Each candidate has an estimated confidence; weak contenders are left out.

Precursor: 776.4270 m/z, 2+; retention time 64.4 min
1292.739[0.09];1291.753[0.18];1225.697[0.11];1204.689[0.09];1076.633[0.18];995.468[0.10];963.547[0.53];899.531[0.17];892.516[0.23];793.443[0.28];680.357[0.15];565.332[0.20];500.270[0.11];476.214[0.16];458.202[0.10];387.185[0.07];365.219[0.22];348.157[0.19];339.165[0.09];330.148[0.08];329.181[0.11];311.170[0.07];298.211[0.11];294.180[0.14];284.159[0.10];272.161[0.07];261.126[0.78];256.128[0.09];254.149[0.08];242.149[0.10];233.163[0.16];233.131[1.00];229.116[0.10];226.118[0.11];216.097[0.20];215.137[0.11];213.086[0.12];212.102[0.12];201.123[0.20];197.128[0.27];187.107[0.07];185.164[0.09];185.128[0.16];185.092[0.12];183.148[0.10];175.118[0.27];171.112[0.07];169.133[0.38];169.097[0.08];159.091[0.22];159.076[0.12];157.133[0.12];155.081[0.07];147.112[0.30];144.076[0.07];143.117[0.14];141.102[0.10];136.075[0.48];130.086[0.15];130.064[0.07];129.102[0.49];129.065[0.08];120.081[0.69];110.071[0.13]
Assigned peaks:
imm. F 120.081
y1-H2O 129.102
y1-NH3 130.086
internal-AV-CO 143.117
y1 147.112
internal-IA-CO 157.133
internal-AV 171.112
internal-IA 185.128
b2-CH4SO 197.128
internal-LS 201.123
internal-SQ 216.097
internal-LD 229.116
a2 233.131
internal-QI 242.149
internal-TVA-H2O 254.149
b2 261.126
internal-TVA 272.161
b3-CH4SO 284.159
y2 294.180
internal-LSQ-H2O 311.170
internal-LSQ 329.181
b3-H2O 330.148
b3 348.157
y3 365.219
internal-DTVA 387.185
b4-H2O 458.202
b4 476.214
y5 565.332
y6 680.357
y7 793.443
y8 892.516
y9 963.547
y10 1076.633
y11 1204.689
Top hit: M(+15.99)LSQIAVLDTVAFK (confident, 99%)
Monoisotopic mass: 1550.8378 Da
Error: +1.1 ppm
Backbone bonds with an ion: 11 of 13
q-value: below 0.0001
Protein match: Large ribosomal subunit protein bL20c (rpl20, A0T0F6)
Position in protein: 94-107
Measured neutral mass: 1550.839 Da

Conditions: Biological source: Phaeodactylum tricornutum. The sample was digested using trypsin. MS/MS acquired on Q Exactive Plus.